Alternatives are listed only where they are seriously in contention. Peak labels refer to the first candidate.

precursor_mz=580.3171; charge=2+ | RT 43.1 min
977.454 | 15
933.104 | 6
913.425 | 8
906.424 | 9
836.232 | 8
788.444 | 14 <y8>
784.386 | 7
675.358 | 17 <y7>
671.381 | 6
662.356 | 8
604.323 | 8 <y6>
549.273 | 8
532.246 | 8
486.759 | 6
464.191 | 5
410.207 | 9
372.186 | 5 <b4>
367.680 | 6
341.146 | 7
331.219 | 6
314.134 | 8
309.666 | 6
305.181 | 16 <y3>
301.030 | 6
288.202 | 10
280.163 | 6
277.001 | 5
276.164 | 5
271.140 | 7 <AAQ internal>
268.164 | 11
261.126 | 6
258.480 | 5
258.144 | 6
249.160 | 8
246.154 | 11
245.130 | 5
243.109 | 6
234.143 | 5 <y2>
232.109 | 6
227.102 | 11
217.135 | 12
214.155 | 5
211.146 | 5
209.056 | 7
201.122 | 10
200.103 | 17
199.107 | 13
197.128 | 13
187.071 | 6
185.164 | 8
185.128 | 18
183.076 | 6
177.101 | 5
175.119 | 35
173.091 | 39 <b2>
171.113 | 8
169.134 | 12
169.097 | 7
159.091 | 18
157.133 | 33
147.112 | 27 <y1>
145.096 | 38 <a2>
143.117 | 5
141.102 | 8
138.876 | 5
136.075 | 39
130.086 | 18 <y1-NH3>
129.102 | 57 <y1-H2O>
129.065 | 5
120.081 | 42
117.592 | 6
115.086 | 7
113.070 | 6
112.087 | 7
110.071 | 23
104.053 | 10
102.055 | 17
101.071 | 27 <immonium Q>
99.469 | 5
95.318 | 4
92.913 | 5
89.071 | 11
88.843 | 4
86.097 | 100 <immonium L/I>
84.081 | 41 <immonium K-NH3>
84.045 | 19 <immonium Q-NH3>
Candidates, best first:
- TAAQLADAIASK (almost certain, 99%)
Chemical formula: C49H86N14O18
Precursor mass error: -4.1 ppm
Share of listed intensity explained: 39%
Cleavages seen: 7 of 11
From protein: Putative Polysaccharide export protein (NITMOv2_3416, A0A0K2GFS0)
Position in protein: 100-111
Taxon: Nitrospira moscoviensis
Neutral mass: 1158.620 Da

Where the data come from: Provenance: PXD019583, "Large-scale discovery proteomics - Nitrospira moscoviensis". Species of origin: Nitrospira moscoviensis. Conditions of this sample: run type: fraction series; strain: M-1; genome: NZ_CP011801.1; material: cells; medium: NOB mineral salts medium with nitrite; setting: membrane bioreactor, steady state; extract: soluble protein fraction, high pH reversed-phase fractionated; fraction: high pH fraction 3. Digestion enzyme: trypsin. Recorded on Q Exactive.